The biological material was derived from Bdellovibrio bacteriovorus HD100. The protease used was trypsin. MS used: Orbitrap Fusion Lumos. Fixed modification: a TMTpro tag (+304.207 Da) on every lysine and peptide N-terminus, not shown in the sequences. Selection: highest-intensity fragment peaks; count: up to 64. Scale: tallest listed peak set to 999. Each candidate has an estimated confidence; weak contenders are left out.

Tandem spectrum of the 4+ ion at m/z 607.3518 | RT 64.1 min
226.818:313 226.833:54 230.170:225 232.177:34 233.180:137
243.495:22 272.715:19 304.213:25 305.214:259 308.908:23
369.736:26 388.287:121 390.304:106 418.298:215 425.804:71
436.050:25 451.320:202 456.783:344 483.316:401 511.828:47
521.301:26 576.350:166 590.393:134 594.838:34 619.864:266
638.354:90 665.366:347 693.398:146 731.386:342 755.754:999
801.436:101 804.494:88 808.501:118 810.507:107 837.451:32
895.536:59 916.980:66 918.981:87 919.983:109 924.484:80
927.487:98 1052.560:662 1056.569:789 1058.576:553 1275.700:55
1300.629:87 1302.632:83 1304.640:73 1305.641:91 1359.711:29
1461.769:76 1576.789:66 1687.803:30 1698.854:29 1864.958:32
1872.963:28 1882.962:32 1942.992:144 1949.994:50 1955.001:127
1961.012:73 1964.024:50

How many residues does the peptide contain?
It contains 13 residues.

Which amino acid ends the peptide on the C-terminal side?
Lysine, written K.

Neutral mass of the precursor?
2425.378 Da, calculated as (m/z − 1.00728) × 4.

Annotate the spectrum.
451.32 -> y1 +K, 304.21 -> y2++ +R, 456.78 -> y5++ +SAF, 521.30 -> y6++ +E, 594.84 -> y7++ +F, 1275.70 -> y8 +S, 638.35 -> y8++, 1461.77 -> y10 +GE, 731.39 -> y10++, 1576.79 -> y11 +D, 418.30 -> b1 +I, 425.80 -> b2++ +K, 483.32 -> b3++ +D, 511.83 -> b4++ +G, 576.35 -> b5++ +E, 619.86 -> b6++ +S, 693.40 -> b7++ +F, 801.44 -> b9++ +ES, 590.39 -> y2-NH3, 808.50 -> y4-NH3, 895.54 -> y5-NH3, 390.30 -> a1, 305.21 -> tag ion

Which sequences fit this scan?
* IKDGESFESAFRK (confidence 99%)

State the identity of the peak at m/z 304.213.
m/z 304.213 represents y2++, namely the last 2 residues (RK), charge 2+.